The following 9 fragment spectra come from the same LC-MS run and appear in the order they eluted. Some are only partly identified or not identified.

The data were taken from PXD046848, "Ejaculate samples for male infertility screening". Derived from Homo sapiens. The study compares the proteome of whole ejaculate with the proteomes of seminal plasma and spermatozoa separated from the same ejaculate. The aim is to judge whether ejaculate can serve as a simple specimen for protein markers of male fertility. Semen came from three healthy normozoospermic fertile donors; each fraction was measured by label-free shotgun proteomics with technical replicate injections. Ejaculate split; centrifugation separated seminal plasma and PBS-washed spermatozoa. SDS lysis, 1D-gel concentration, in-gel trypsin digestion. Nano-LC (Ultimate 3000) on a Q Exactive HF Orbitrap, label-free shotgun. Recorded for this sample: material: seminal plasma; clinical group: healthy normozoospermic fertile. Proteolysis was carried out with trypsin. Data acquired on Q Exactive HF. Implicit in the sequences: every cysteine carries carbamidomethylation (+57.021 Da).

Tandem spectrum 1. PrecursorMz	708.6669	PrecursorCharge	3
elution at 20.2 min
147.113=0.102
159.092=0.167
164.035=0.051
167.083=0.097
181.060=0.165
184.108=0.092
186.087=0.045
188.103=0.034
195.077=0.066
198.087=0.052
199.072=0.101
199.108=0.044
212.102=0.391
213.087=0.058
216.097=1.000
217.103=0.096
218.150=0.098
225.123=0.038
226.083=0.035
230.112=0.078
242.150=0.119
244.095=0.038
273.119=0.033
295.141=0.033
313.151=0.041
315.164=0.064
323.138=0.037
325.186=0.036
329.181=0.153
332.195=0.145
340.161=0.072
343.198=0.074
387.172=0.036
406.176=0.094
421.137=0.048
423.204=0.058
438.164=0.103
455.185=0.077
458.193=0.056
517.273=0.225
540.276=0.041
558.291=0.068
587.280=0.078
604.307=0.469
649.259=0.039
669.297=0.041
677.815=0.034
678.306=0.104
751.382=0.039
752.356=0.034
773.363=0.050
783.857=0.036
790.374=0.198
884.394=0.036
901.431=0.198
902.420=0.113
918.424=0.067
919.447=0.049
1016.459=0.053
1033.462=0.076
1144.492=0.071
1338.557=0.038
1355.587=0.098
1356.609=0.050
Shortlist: unknown

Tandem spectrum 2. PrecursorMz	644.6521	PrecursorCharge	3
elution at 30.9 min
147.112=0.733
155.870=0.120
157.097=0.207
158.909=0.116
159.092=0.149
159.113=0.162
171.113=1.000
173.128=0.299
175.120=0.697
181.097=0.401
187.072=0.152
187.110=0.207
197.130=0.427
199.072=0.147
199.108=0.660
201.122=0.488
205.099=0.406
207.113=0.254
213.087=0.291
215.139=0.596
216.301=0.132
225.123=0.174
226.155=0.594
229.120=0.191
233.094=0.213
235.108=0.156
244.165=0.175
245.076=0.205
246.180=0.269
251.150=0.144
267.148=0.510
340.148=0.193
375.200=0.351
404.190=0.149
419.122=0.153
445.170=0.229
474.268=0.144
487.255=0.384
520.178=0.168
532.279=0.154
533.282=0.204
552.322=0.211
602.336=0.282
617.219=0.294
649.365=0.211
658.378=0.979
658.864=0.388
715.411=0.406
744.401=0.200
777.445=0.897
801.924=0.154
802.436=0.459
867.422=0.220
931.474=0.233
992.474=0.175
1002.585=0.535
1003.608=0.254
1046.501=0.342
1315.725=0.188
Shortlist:
1. PTMDGDPDTPKPVSFTVK (probable)
Annotated peaks: 147.112 is y1+ | 171.113 is a2+ | 181.097 is b2-H2O+ | 199.108 is b2+ | 246.180 is y2+ | 419.122 is internal MDGD | 445.170 is b4+ | 552.322 is y10++ | 617.219 is b6+ | 649.365 is y12-H2O++ | 658.378 is y12++ | 744.401 is y14++ | 777.445 is y7+ | 867.422 is y16++ | 1002.585 is y9+ | 1315.725 is y12+

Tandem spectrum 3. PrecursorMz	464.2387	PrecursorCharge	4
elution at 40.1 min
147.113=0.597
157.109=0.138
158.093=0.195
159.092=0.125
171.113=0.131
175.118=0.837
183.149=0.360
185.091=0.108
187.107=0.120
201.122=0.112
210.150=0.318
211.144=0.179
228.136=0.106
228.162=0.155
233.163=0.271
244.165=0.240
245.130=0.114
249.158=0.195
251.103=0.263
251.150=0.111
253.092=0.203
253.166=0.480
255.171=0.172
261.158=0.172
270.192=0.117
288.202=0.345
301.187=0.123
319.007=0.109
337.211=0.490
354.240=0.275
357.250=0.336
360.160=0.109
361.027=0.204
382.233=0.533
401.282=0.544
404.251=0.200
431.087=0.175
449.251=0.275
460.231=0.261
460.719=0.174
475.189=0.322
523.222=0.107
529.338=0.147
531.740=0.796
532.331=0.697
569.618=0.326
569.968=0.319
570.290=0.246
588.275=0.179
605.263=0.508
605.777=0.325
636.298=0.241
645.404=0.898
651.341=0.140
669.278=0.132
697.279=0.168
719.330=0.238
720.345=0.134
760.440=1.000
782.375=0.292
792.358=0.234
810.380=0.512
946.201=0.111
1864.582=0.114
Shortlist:
1. FLRPGD(-18.01)DSSHDLMLLR (outside chance)
2. FLRPGDD(-18.01)SSHDLMLLR (outside chance)
3. FLRPGDDSS(-18.01)HDLMLLR (outside chance)
4. FLRPGDDS(-18.01)SHDLMLLR (outside chance)
Annotated peaks (best match): 157.109 is y1-H2O+ | 158.093 is y1-NH3+ | 175.118 is y1+ | 233.163 is a2+ | 261.158 is b2+ | 270.192 is y2-H2O+ | 288.202 is y2+ | 360.160 is internal DLM | 401.282 is y3+ | 449.251 is y7++ | 532.331 is y4+ | 569.618 is y15+++ | 605.263 is b11++ | 645.404 is y5+ | 719.330 is y13++ | 760.440 is y6+

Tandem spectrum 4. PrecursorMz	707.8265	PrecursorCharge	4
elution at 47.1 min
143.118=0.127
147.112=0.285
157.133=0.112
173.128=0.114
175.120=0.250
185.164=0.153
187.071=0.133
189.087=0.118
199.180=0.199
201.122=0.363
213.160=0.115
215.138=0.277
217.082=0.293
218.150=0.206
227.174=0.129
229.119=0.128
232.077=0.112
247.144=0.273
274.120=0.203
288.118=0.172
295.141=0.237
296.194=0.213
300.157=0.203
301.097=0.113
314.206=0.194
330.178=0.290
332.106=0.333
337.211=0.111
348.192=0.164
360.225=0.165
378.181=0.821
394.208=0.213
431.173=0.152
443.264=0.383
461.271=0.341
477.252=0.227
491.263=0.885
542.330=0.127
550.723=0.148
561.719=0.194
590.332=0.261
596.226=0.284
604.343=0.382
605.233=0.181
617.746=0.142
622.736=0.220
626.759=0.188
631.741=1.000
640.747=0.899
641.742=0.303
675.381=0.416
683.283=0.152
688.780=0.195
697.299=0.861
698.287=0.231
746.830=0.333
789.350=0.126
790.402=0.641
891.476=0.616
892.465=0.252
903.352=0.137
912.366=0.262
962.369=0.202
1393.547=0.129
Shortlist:
1. ENNHCHVACSALVTDDLTDAIICAK isolated at M+1 (secure)
Annotated peaks: 147.112 is y1+ | 185.164 is internal LV-CO | 187.071 is internal DA | 189.087 is internal TD-CO | 199.180 is internal II-CO | 201.122 is y2-NH3+ | 213.160 is internal LV | 215.138 is internal LT | 217.082 is internal TD | 218.150 is y2+ | 227.174 is internal II | 229.119 is internal DL | 274.120 is internal IC | 288.118 is internal TDA | 296.194 is internal LVT-H2O | 300.157 is internal DAI | 314.206 is internal LVT | 332.106 is internal TDD | 378.181 is y3+ | 431.173 is internal VTDD | 491.263 is y4+ | 561.719 is b9++ | 596.226 is b10-H2O++ | 604.343 is y5+ | 605.233 is b10++ | 631.741 is b11-H2O++ | 640.747 is b11++ | 675.381 is y6+ | 688.780 is b12-NH3++ | 697.299 is b12++ | 746.830 is b13++ | 790.402 is y7+ | 891.476 is y8+ | 903.352 is b16-H2O++ | 912.366 is b16++ | 1393.547 is b12+

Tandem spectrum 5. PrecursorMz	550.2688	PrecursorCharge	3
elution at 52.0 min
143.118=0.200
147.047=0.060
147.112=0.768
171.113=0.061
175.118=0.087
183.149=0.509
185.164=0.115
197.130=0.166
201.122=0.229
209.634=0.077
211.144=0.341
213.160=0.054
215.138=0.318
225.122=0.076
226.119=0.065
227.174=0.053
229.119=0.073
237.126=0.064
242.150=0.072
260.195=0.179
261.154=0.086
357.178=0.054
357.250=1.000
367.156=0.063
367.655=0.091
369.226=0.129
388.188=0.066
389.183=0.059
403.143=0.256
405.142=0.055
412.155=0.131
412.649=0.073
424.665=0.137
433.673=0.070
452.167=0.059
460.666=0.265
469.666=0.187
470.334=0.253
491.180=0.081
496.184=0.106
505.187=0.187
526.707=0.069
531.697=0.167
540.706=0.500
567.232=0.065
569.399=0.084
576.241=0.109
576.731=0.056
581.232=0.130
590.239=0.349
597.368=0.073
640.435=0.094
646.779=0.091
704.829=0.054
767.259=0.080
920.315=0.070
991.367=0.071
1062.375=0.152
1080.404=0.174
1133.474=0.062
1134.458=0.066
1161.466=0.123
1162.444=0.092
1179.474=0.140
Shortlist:
1. ELGICPDDAAVIPIK, carrying a calcium ion in place of two protons (+37.947 Da) at an undetermined site (uncertain)
Annotated peaks: 147.112 is y1+ | 242.150 is internal AAV | 260.195 is y2+ | 357.178 is internal DAAV | 357.250 is y3+ | 470.334 is y4+ | 569.399 is y5+ | 640.435 is y6+ | 920.315 is b8-H2O+ | 991.367 is b9-H2O+ | 1062.375 is b10-H2O+ | 1080.404 is b10+ | 1161.466 is b11-H2O+ | 1179.474 is b11+

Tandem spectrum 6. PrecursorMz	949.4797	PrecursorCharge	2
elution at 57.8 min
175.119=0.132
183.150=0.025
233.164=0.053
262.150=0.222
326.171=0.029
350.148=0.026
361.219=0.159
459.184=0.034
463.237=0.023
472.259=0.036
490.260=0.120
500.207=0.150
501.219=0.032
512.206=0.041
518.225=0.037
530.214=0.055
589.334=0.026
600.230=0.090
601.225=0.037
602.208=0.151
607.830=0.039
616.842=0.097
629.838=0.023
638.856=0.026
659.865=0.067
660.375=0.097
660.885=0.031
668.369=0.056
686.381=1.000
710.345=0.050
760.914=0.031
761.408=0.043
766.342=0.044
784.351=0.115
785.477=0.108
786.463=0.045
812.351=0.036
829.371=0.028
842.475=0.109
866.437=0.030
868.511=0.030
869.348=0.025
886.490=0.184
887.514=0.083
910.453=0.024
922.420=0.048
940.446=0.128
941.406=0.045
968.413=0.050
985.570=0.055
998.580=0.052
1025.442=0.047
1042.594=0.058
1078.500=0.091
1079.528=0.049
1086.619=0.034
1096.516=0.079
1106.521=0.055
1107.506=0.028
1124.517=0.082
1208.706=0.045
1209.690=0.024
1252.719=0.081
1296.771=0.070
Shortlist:
1. LFDSDPITVTVPVEVSR plus an aluminium ion in place of three protons (+23.958 Da), site not determined (probable)
Annotated peaks: 175.119 is y1+ | 233.164 is a2+ | 262.150 is y2+ | 326.171 is internal PVE | 361.219 is y3+ | 472.259 is y4-H2O+ | 490.260 is y4+ | 589.334 is y5+ | 602.208 is b5+ | 668.369 is y6-H2O+ | 686.381 is y6+ | 784.351 is a7+ | 812.351 is b7+ | 886.490 is y8+ | 985.570 is y9+ | 1086.619 is y10+ | 1296.771 is y12+

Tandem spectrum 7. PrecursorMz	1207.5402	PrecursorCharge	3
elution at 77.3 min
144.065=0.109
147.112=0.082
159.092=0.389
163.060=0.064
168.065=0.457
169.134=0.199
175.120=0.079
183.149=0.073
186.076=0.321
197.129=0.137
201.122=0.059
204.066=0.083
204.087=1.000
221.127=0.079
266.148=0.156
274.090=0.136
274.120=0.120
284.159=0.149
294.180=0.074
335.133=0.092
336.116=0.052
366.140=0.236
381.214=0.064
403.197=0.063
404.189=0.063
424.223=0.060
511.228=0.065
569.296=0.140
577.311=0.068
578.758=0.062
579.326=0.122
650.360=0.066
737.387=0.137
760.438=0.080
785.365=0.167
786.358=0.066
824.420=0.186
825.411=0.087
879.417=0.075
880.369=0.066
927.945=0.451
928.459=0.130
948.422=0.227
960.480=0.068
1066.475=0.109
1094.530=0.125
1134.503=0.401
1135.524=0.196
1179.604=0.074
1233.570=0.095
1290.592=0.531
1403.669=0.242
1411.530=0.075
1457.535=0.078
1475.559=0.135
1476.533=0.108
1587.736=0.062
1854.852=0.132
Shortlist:
1. TFCGENMHM(+15.99)TSYPVSWSSVIGVWYSESTSFK (uncertain)
2. TFCGENM(+15.99)HMTSYPVSWSSVIGVWYSESTSFK (uncertain)
Annotated peaks (best match): 147.112 is y1+ | 159.092 is Imm-W | 221.127 is a2+ | 266.148 is internal PVS-H2O | 284.159 is internal PVS | 294.180 is y2+ | 381.214 is y3+ | 569.296 is y5+ | 785.365 is y7+ | 948.422 is y8+ | 1134.503 is y9+ | 1233.570 is y10+ | 1290.592 is y11+ | 1403.669 is y12+ | 1411.530 is b12-CH4SO+ | 1457.535 is b12-H2O+

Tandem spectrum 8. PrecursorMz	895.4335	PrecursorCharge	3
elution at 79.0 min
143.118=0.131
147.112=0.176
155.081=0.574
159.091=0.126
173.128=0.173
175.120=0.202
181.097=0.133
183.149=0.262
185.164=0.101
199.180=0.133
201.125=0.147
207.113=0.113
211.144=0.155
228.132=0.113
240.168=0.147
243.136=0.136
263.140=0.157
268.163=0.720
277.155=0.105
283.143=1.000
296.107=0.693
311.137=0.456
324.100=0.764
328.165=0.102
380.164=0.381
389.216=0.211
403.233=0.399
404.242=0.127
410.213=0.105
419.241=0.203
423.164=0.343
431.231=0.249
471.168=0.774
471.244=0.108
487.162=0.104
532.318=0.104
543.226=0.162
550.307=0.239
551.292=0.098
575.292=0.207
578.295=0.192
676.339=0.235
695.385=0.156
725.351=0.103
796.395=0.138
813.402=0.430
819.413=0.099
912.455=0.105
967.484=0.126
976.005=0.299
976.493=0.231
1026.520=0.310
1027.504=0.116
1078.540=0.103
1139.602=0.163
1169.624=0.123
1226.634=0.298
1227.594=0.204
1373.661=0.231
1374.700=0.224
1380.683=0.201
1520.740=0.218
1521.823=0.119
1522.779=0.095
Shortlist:
1. FYCYVPGLYFFSLNVHTWNQK isolated at M+1 (secure)
Annotated peaks: 147.112 is y1+ | 159.091 is Imm-W | 268.163 is internal PGL | 283.143 is a2+ | 311.137 is b2+ | 389.216 is y3+ | 431.231 is internal PGLY | 471.168 is b3+ | 487.162 is internal YCY | 575.292 is y4+ | 578.295 is internal PGLYF | 676.339 is y5+ | 813.402 is y6+ | 912.455 is y7+ | 967.484 is y16-NH3++ | 976.005 is y16++ | 1026.520 is y8+ | 1139.602 is y9+ | 1226.634 is y10+ | 1520.740 is y12+

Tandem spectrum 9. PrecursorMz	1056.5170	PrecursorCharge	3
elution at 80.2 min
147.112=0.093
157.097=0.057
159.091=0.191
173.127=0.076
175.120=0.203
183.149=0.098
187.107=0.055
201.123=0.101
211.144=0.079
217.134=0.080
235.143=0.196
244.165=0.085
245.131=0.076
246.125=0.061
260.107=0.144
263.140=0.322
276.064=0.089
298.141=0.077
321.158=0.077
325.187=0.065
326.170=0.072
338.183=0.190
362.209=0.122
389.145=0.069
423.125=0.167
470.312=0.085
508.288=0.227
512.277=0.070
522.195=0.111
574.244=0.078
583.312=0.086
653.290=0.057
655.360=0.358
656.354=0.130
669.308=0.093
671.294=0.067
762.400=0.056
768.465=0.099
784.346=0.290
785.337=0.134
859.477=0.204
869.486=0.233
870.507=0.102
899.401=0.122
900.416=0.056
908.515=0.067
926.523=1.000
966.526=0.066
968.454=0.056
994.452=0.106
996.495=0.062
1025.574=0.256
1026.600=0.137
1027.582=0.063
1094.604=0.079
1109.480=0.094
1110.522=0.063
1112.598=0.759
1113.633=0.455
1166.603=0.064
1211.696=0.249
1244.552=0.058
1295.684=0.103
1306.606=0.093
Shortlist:
1. YVVCFDPLDGSSNIDCLVSVGTIFGIYR isolated at M+1 (probable)
Annotated peaks: 157.097 is internal VG | 175.120 is y1+ | 183.149 is internal PL-CO | 187.107 is internal VS | 211.144 is internal PL | 235.143 is a2+ | 245.131 is b2-H2O+ | 260.107 is internal VC | 263.140 is b2+ | 276.064 is internal DC | 321.158 is y2-NH3+ | 326.170 is internal DPL | 338.183 is y2+ | 362.209 is b3+ | 508.288 is y4+ | 655.360 is y5+ | 669.308 is b5+ | 784.346 is b6+ | 869.486 is y7+ | 908.515 is y8-H2O+ | 926.523 is y8+ | 994.452 is b8+ | 1025.574 is y9+ | 1094.604 is y10-H2O+ | 1109.480 is b9+ | 1112.598 is y10+ | 1211.696 is y11+